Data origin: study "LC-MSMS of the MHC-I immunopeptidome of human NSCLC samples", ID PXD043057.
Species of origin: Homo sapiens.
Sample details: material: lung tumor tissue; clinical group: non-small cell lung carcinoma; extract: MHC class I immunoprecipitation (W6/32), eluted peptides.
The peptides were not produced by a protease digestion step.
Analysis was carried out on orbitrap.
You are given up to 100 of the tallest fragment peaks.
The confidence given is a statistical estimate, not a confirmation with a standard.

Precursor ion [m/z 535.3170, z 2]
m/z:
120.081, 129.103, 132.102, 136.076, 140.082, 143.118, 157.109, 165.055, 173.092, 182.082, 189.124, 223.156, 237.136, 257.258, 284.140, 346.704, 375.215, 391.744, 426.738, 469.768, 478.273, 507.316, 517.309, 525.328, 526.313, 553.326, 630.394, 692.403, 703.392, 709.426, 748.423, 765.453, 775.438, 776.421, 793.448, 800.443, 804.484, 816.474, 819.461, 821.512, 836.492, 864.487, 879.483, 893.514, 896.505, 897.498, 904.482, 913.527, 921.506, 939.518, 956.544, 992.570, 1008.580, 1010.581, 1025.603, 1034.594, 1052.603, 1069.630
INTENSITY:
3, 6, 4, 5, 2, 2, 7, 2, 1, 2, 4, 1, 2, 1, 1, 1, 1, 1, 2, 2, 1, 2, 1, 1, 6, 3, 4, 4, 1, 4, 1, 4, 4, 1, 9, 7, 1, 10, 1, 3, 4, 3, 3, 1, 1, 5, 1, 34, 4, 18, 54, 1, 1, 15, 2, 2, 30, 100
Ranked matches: {"RPWLRTAGL": "99%"}
Calculated mass: 1068.6192 Da
Error: +0.2 ppm
Matched intensity: 49%
Bond coverage: 7 of 8
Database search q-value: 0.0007
Precursor neutral mass: 1068.619 Da
Order not fixed by the main ion series: T6-A7
Explained peaks: y1+ 132.102 | y2+ 189.124 | b2-NH3+ 237.136 | b5-NH3++ 346.704 | b8++ 469.768 | y5+ 517.309 | a4+ 525.328 | parent-H2O++ 526.313 | b4+ 553.326 | y6+ 630.394 | b5-NH3+ 692.403 | b5+ 709.426 | b6-NH3+ 793.448 | y7+ 816.474 | b7-NH3+ 864.487 | y8-NH3+ 896.505 | y8+ 913.527 | b8-NH3+ 921.506 | parent+ 1069.630